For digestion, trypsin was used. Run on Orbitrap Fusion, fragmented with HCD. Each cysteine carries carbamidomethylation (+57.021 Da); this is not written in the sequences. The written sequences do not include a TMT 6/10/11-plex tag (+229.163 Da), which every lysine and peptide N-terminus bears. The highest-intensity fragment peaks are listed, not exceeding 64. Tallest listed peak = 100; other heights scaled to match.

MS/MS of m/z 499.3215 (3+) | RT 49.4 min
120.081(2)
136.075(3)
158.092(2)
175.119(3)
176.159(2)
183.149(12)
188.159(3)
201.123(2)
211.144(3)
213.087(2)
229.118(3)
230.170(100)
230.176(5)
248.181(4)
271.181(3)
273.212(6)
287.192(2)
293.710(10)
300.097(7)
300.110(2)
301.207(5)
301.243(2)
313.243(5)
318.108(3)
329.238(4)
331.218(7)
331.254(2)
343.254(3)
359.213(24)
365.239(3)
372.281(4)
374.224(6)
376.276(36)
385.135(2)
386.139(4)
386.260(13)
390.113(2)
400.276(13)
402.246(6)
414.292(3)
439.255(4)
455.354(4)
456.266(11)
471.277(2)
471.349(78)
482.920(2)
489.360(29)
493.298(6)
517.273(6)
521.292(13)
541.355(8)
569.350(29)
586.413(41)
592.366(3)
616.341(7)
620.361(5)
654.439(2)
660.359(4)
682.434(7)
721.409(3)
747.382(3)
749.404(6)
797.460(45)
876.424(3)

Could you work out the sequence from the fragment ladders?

With m/z 499.3215 and charge 3+, the precursor has a neutral mass of 1494.943 Da.

Take water plus a proton (19.018) as the start and read the y series from the C-terminus:
y1 376.276: +357.258 = K(+229.16)
y2 489.360: +113.084 = L/I
y3 586.413: +97.053 = P
End of the y ladder to MH+: 909.54 = residues not identified by this step

Start at 1.007 (a proton) and follow the b series from the N-terminus:
b1 359.213: +358.206 = E with the terminal +229.16
b2 456.266: +97.053 = P
b3 569.350: +113.084 = L/I
b4 682.434: +113.084 = L/I
b5 797.460: +115.026 = D

Joining the ladders at b 797.460 and y 586.413: 113.08 = L/I

The peptide assignment is EPILDLPLK, for which the calculated mass is 1494.943 Da. The ladders do not distinguish L from I.

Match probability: 0.99
Ion assignments: 230.170 tag ion, 293.710 y3++, 331.218 a1, 359.213 b1, 376.276 y1, 439.255 internal PILD, 456.266 b2, 471.349 y2-H2O, 489.360 y2, 541.355 a3, 569.350 b3, 586.413 y3, 654.439 a4, 682.434 b4, 797.460 b5